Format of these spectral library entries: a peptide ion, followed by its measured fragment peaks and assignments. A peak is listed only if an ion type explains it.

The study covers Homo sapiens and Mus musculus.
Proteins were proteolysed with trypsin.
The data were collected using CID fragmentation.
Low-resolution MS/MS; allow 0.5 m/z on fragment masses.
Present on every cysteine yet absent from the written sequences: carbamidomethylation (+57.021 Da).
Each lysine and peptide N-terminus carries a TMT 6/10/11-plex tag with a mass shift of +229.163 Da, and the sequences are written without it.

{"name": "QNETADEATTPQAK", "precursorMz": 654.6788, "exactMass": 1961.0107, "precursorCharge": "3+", "peaks": [[336.74,23,"y4++"],[376.20,5,"y1"],[447.23,4,"y2"],[544.55,3,"b8++"],[575.26,1,"y3"],[622.78,9,"y10-NH3++"],[636.90,100,"b10-H2O++"],[645.76,14,"b10++"],[648.72,7,"p-H2O+++"],[672.35,44,"y4"],[673.40,10,"y4 isotope"],[794.03,9,"b13++ or y13-H2O++"],[874.40,1,"y6"],[1189.31,2,"b9"],[1190.29,1,"b9 isotope"],[1290.33,9,"b10"],[1291.28,5,"b10 isotope"]]}
Assignment confidence: confident

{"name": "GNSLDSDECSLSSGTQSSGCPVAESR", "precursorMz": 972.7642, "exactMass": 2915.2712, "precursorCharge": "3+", "peaks": [[391.34,20,"y3"],[462.17,56,"y4"],[658.27,100,"y6"],[659.22,29,"y6 isotope"],[818.26,17,"y7"],[918.36,30,"b7"],[925.30,29,"b16-H2O++"],[934.73,21,"b16++"],[962.57,28,"y9"],[963.40,15,"y9 isotope"],[977.93,13,"b17++"],[1021.34,13,"b18++"],[1047.39,19,"b8"],[1049.24,61,"y10"],[1050.22,45,"y10 isotope"],[1120.97,35,"b20-H2O++"],[1130.37,72,"b20++"],[1177.51,20,"y11"],[1207.26,16,"b9"],[1219.24,36,"b22-H2O++"],[1228.00,86,"b22++"],[1263.35,44,"b23++"],[1328.20,83,"b24++"],[1335.37,22,"y13"],[1581.47,16,"b13"]]}
Assignment confidence: confident

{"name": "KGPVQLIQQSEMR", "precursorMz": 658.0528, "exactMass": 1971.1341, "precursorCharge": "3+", "peaks": [[306.04,39,"y2"],[421.04,21,"b4++"],[484.85,67,"b5++"],[522.05,7,"y4"],[541.56,80,"b6++"],[587.32,9,"b1"],[597.99,62,"b7++"],[644.22,8,"b2"],[652.08,30,"p-H2O+++"],[652.82,19,"b8-H2O++"],[662.13,14,"b8++"],[725.98,25,"b9++"],[760.36,14,"b10-H2O++ or y6-H2O"],[761.18,14,"y6-NH3 or b10-NH3++"],[769.45,14,"b10++"],[778.33,29,"y6"],[779.38,7,"y6 isotope"],[812.51,6,"a4"],[834.15,100,"b11++"],[840.67,10,"b4"],[891.31,21,"y7"],[899.56,13,"b12++"],[1004.33,17,"y8"],[1005.50,6,"y8 isotope"],[1081.47,6,"b6"],[1132.46,7,"y9"],[1194.62,8,"b7"]]}
Assignment confidence: confident

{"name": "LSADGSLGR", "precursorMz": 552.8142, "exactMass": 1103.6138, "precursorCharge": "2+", "peaks": [[315.16,5,"a1"],[343.09,10,"b1"],[430.18,3,"b2"],[489.15,100,"y5"],[490.11,12,"y5 isotope"],[501.13,5,"b3"],[604.33,2,"y6"],[616.39,98,"b4"],[673.39,4,"b5"],[760.28,10,"b6"],[761.12,3,"b6 isotope"],[762.29,19,"y8"],[763.44,5,"y8 isotope"],[855.39,2,"b7-H2O"],[930.46,11,"b8"]]}
Assignment confidence: confident